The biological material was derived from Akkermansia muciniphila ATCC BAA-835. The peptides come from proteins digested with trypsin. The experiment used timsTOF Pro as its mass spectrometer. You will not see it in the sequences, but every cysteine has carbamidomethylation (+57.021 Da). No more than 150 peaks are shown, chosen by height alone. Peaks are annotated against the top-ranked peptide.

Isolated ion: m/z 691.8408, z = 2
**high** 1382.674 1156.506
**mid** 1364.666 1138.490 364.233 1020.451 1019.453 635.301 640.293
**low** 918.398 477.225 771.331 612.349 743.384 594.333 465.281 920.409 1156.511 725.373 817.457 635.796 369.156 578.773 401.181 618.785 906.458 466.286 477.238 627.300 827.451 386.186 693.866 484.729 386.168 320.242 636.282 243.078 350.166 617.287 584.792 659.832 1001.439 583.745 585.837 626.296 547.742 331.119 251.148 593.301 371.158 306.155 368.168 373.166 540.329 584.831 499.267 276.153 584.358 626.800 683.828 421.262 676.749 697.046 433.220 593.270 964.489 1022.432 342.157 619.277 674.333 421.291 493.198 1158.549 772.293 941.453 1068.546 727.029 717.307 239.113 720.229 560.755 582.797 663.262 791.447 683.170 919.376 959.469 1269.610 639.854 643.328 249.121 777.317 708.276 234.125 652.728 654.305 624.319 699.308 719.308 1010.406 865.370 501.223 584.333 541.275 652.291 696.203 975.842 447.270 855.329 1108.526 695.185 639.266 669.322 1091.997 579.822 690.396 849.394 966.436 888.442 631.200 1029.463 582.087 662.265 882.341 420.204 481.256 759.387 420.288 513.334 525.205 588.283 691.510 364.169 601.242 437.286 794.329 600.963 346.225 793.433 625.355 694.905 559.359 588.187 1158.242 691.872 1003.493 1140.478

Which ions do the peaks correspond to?
276.153 = y2, 420.204 = y4, 477.225 = y5, 640.293 = y6, 771.331 = y7, 386.168 = y7^2, 918.398 = y8, 1019.453 = y9, 1156.511 = y10, 1269.610 = y11, 635.301 = y11^2, 364.233 = b3, 465.281 = b4, 612.349 = b5, 743.384 = b6, 906.458 = b7, 618.785 = b11^2, 1001.439 = y9-18, 501.223 = y9-18^2, 1138.490 = y10-18, 626.296 = y11-18^2, 346.225 = b3-18, 447.270 = b4-18, 594.333 = b5-18, 725.373 = b6-18, 888.442 = b7-18, 437.286 = a4, 584.358 = a5, 1382.674 = parent, 499.267 = LHTF internal, 466.286 = b4+i, 626.800 = y11-18^2+i, 627.300 = y11-18^2+2i, 635.796 = y11^2+i, 1020.451 = y9+i

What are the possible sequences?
{"LLHTFMYGGSEK": 0.99}

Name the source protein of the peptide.
Uncharacterized protein (Amuc_2133, B2UPR4), residues 300 to 311.